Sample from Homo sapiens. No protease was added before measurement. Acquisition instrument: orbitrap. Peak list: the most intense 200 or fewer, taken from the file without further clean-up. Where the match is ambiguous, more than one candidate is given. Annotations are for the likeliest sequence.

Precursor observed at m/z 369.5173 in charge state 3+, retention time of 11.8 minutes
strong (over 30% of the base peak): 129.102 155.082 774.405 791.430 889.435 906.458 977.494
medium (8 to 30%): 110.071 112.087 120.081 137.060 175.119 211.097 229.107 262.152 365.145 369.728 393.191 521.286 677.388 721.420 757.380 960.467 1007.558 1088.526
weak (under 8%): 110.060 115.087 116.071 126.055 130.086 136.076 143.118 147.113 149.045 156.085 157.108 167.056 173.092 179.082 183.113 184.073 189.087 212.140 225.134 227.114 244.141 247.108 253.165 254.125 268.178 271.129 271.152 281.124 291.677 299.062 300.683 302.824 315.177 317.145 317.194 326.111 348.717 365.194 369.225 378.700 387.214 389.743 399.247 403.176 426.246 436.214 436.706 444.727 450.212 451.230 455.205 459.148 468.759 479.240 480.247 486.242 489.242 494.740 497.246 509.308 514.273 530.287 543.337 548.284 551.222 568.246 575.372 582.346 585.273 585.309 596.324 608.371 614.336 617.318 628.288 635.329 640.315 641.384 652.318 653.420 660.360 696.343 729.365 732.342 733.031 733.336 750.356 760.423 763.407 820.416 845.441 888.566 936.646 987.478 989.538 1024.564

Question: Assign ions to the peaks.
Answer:
175.12: y1
262.15: y2
393.19: y3
521.29: y4
677.39: y5
791.43: y6
906.46: y7
302.82: y7^3
977.49: y8
157.11: y1-H2O
244.14: y2-H2O
660.36: y5-NH3
774.41: y6-NH3
387.21: y6-H2O^2
889.44: y7-NH3
444.73: y7-H2O^2
960.47: y8-NH3
480.25: y8-H2O^2
568.25: b5-H2O
696.34: b6-H2O
173.09: a2
271.15: int(NR)
399.25: int(NRK)
514.27: int(DNRK)
530.29: int(NRKM)
112.09: imm. R-NH3

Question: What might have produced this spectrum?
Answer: EADNRKMSR [0.99]